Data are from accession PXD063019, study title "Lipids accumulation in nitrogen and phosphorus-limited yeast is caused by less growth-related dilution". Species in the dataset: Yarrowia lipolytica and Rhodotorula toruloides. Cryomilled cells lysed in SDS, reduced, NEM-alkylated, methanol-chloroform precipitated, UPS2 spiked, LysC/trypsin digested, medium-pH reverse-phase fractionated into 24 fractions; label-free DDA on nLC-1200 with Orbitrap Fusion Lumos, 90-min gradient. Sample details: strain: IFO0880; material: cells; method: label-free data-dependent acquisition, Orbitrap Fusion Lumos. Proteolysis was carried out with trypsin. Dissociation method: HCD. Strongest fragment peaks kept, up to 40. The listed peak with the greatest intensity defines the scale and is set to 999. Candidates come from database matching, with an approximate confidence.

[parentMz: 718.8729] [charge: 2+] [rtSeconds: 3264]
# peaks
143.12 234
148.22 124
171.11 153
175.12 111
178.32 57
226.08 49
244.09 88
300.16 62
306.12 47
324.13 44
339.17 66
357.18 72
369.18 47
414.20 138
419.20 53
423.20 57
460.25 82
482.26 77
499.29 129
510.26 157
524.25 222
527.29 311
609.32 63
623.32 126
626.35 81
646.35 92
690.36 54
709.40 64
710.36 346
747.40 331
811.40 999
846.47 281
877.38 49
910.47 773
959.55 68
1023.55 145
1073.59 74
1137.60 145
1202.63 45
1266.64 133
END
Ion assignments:
y1 +R: 175.12
y3 +TM[Oxidation]: 423.20
y4 +T: 524.25
y5 +V: 623.32
y6 +S: 710.36
y7 +T: 811.40
y8 +V: 910.47
y9 +L: 1023.55
y10 +N: 1137.60
y11 +E: 1266.64
b2 +AV: 171.11
b3 +E: 300.16
b4 +N: 414.20
b5 +L: 527.29
b6 +V: 626.35
y4-64: 460.25
y6-64: 646.35
y7-64: 747.40
y8-64: 846.47
y9-64: 959.55
y10-64: 1073.59
b5-17: 510.26
b6-17: 609.32
b7-18: 709.40
a2: 143.12
a5: 499.29
int. EN-18: 226.08
int. EN: 244.09
int. ENL-18: 339.17
int. ENL: 357.18
Assignment: AVENLVTSVTTM[Oxidation]R
Reliability: 99%
Molecular formula: C59H105N17O22S
Matched intensity: 90%
Bond coverage: 10 of 12